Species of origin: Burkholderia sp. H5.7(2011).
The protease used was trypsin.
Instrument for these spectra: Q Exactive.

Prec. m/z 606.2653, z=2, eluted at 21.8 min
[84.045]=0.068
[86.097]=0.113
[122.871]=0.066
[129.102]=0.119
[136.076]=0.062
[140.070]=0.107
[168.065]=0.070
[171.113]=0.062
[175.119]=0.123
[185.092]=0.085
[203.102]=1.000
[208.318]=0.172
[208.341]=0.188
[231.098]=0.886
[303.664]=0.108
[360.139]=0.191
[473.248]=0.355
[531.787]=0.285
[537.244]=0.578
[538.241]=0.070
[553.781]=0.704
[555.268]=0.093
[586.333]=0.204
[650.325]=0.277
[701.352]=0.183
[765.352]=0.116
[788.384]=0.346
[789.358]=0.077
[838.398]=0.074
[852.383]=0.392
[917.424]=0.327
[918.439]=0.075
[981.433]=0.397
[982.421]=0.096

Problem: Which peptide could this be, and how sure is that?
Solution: {"TEESDLGGTM[+15.9949]R": "99%"}

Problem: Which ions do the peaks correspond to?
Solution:
E-H2O immonium 84.045
L/I immonium 86.097
internal-LG 171.113
y1 175.119
a2 203.102
b2 231.098
b3 360.139
y5-CH4SO 473.248
y5 537.244
y6-CH4SO 586.333
y6 650.325
y7-CH4SO 701.352
y7 765.352
y8-CH4SO 788.384
y8 852.383
y9-CH4SO 917.424
y9 981.433

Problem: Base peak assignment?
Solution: At m/z 203.102: a2, corresponding to the first 2 residues (TE), charge 1+, minus CO.